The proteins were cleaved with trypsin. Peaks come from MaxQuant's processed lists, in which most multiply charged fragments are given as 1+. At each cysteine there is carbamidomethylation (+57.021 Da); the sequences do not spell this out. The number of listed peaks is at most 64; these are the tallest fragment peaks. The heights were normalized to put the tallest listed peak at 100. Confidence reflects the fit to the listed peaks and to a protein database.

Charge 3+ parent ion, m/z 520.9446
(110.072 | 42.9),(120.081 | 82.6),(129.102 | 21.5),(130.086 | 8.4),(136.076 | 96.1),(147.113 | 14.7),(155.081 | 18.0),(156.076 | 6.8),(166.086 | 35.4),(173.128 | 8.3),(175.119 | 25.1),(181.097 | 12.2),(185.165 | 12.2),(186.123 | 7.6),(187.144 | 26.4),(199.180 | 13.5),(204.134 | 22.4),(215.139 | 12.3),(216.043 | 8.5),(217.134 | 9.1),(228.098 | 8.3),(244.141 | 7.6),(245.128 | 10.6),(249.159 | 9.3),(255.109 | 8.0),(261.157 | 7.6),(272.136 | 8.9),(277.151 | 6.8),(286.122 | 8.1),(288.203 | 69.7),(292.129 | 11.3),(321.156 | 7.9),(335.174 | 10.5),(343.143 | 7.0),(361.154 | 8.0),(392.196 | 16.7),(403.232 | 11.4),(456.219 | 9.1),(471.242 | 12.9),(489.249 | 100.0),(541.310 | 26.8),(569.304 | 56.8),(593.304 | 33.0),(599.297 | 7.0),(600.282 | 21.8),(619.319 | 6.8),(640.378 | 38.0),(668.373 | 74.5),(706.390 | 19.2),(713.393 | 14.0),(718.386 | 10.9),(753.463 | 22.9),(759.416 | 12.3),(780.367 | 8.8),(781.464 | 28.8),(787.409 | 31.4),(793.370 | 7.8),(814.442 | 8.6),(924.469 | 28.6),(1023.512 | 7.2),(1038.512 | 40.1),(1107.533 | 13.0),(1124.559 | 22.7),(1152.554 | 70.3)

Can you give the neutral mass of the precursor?
1559.812 Da, the result of (m/z minus 1.00728) times 3.

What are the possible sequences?
DRPSLVIYQPGMGK, 99%

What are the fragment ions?
y1 at 147.113 | y2 at 204.134 | y3 at 335.174 | y4 at 392.196 | y5 at 489.249 | y5^2 at 245.128 | y7 at 780.367 | b2 at 272.136 | b4 at 456.219 | b5 at 569.304 | b6 at 668.373 | b7 at 781.464 | y1-18 at 129.102 | y1-17 at 130.086 | y2-18 at 186.123 | y6-17 at 600.282 | b2-17 at 255.109 | a2 at 244.141 | a5 at 541.310 | a6 at 640.378 | a7 at 753.463 | internal-PGM at 286.122 | internal-PGMG at 343.143 | Imm-Y at 136.076

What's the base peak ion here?
The identity of the m/z 489.249 peak is y5: the last 5 residues (PGMGK), charge 1+.